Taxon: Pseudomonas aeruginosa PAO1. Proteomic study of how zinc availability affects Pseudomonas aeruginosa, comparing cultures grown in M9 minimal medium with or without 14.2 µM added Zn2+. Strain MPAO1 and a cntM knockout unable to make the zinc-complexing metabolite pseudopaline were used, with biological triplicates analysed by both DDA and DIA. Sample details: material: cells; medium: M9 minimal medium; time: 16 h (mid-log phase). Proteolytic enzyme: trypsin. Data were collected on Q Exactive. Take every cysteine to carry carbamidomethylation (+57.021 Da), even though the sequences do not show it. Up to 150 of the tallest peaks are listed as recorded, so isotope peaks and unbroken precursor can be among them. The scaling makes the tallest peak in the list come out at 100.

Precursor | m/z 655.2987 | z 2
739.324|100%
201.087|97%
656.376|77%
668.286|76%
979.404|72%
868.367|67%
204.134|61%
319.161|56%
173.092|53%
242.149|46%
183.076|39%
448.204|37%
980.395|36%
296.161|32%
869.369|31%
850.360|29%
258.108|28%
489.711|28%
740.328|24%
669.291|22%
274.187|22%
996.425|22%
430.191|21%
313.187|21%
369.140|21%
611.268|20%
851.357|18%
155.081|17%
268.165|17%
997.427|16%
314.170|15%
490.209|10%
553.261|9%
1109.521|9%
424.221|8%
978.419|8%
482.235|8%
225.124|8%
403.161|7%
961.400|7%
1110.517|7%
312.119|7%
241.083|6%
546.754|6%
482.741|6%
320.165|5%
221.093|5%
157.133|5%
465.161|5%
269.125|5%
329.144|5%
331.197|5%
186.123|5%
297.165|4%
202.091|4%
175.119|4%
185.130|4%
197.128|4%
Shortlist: {"EALQEAGYEDGK": "firm, 99%"}
Mods: none; Chemical formula: C55H84N14O23; Calculated mass: 1308.5834 Da; Matched intensity: 80%; Bonds covered: 9 of 11; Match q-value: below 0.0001; Order not shown by the fragments: E1-A2, G11-K12
Peak assignments: 204.134 (y2); 319.161 (y3); 448.204 (y4); 611.268 (y5); 668.286 (y6); 739.324 (y7); 868.367 (y8); 996.425 (y9); 201.087 (b2); 314.170 (b3); 186.123 (y2-H2O); 430.191 (y4-H2O); 850.360 (y8-H2O); 978.419 (y9-H2O); 979.404 (y9-NH3); 489.711 (y9-H2O^2); 183.076 (b2-H2O); 296.161 (b3-H2O); 424.221 (b4-H2O); 553.261 (b5-H2O); 173.092 (a2); 157.133 (int. AL-CO); 185.130 (int. AL); 221.093 (int. GY); 242.149 (int. LQ); 258.108 (int. QE); 313.187 (int. ALQ); 329.144 (int. QEA); 465.161 (int. GYED); 202.091 (b2 iso1); 297.165 (b3-H2O iso1); 320.165 (y3 iso1); 490.209 (y9-H2O^2 iso1); 669.291 (y6 iso1); 740.328 (y7 iso1); 851.357 (y8-H2O iso1); 869.369 (y8 iso1); 997.427 (y9 iso1)